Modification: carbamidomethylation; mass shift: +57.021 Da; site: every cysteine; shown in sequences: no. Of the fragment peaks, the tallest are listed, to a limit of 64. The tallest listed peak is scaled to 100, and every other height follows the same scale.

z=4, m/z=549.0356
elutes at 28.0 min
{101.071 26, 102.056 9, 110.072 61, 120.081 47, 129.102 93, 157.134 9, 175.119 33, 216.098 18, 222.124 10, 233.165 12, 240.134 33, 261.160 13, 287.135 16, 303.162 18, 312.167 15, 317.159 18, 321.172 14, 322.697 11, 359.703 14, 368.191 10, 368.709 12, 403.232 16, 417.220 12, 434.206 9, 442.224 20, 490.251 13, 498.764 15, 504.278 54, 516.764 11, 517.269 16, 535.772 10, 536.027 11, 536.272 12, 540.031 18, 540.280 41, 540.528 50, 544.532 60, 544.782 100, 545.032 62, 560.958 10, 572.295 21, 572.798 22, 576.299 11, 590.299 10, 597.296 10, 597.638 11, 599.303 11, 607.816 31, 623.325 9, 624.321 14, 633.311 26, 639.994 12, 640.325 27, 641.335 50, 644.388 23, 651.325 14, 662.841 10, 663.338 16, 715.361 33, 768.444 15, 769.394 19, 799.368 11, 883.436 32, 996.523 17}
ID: EKQQHLSQAFINQHTVER 99%
Elemental formula: C94H149N31O30
Monoisotopic mass: 2192.1087 Da
Matched intensity: 69%
Cleavages seen: 11 of 17
Taxon: Homo sapiens
Neutral mass: 2192.113 Da
Residues the ladder does not order: E1-H5, S7-Q8, V16-E17
Fragment ions:
m/z 175.119: y1
m/z 403.232: y3
m/z 504.278: y4
m/z 641.335: y5
m/z 321.172: y5(2+)
m/z 769.394: y6
m/z 883.436: y7
m/z 442.224: y7(2+)
m/z 996.523: y8
m/z 498.764: y8(2+)
m/z 572.295: y9(2+)
m/z 607.816: y10(2+)
m/z 715.361: y12(2+)
m/z 651.325: b5
m/z 490.251: b8(2+)
m/z 599.303: b10(2+)
m/z 597.638: b15(3+)
m/z 287.135: y2-NH3
m/z 623.325: y5-H2O
m/z 312.167: y5-H2O(2+)
m/z 662.841: y11-H2O(2+)
m/z 663.338: y11-NH3(2+)
m/z 240.134: b2-H2O
m/z 368.191: b3-H2O
m/z 633.311: b5-H2O
m/z 317.159: b5-H2O(2+)
m/z 417.220: b7-H2O(2+)
m/z 516.764: b9-H2O(2+)
m/z 590.299: b10-H2O(2+)
m/z 102.056: a1
m/z 544.532: prec-H2O(4+)
m/z 544.782: prec-NH3(4+)
m/z 216.098: SQ internal
m/z 233.165: FI-CO internal
m/z 261.160: FI internal
m/z 434.206: SQAF internal
m/z 101.071: Imm-Q
m/z 110.072: Imm-H
m/z 120.081: Imm-F
m/z 545.032: prec-NH3(4+)+i
m/z 572.798: y9(2+)+i

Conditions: The sample was taken from Homo sapiens. Sample details: strain: HEK293T; medium: DMEM with 10% fetal calf serum and 2 mM glutamine; method: Q Exactive, HCD, label-free. Protease: trypsin. Fragmentation technique: HCD.